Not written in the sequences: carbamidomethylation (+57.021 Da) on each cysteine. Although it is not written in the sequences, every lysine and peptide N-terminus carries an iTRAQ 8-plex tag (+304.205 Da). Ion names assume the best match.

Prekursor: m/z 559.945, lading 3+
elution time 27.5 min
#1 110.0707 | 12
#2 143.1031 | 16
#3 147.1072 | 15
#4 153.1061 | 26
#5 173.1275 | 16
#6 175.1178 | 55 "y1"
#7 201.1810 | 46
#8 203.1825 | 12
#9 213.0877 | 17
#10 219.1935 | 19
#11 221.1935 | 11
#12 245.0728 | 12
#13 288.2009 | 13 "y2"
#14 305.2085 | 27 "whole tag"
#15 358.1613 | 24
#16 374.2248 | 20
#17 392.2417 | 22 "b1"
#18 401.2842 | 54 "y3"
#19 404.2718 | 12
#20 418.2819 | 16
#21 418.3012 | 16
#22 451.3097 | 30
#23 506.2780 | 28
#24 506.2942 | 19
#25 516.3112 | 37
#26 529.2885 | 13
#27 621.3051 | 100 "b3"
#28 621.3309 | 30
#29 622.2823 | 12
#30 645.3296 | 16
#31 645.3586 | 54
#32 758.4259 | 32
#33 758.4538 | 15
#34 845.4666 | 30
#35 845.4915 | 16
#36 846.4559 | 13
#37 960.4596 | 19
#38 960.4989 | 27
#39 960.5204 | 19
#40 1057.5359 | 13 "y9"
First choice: SDNQNGNNELLR (0.95)
Modified residues: only the fixed ones; Elemental formula: C60[13C]7H112N23[15N]O26; Theoretical neutral mass: 1676.8385 Da; Share of listed intensity explained: 29%; Cleavages seen: 5 of 11; From protein: Small acidic protein-like domain-containing protein (Ahy_B02g060220, A0A445AI12); Organism: Arachis hypogaea

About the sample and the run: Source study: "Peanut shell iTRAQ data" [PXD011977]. Sample species: Arachis hypogaea. Sample details: run type: fraction series; material: shell; extract: high-pH reversed-phase peptide fraction; itraq channels: mixed treatment conditions. The digest was prepared with trypsin. The mass spectrometer used for acquisition was TripleTOF 5600.